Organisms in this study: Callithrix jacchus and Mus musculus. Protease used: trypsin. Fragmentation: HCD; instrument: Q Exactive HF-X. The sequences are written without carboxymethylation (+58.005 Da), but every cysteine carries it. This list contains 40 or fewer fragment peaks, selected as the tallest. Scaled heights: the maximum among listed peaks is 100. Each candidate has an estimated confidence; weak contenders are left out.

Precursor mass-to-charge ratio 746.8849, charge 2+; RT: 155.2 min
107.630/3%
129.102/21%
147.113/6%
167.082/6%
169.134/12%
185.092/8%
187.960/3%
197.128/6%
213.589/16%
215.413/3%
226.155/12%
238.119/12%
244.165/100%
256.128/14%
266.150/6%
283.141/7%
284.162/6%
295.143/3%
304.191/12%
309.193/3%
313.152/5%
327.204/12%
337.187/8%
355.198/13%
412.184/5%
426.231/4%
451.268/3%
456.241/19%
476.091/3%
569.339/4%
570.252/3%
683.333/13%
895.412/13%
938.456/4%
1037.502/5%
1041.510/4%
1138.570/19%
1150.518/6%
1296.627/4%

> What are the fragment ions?
147.113 is y(1) +K | 244.165 is y(2) +P | 456.241 is y(4) +PD | 569.339 is y(5) +I | 1041.510 is y(10) | 1138.570 is y(11) +P | 1296.627 is y(13) +SA | 197.128 is b(2) +VP | 284.162 is b(3) +S | 355.198 is b(4) +A | 129.102 is y(1)-18 | 226.155 is y(2)-18 | 266.150 is b(3)-18 | 337.187 is b(4)-18 | 169.134 is a(2) | 327.204 is a(4) | 167.082 is internal PS-18 | 185.092 is internal PS | 238.119 is internal PSA-18 | 256.128 is internal PSA | 283.141 is internal PGQ | 313.152 is internal SAPG | 412.184 is internal PGQE | 570.252 is internal PGQESA

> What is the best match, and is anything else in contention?
VPSAPGQESAIPDPK
Reliability: confident, 99%

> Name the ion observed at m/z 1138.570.
For m/z 1138.570, the assignment is y(11): the last 11 residues (PGQESAIPDPK), charge 1+.

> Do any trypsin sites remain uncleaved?
No.

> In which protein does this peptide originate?
Microtubule associated protein 1A (MAP1A, F7HYN0, Callithrix jacchus), residues 2050 to 2064.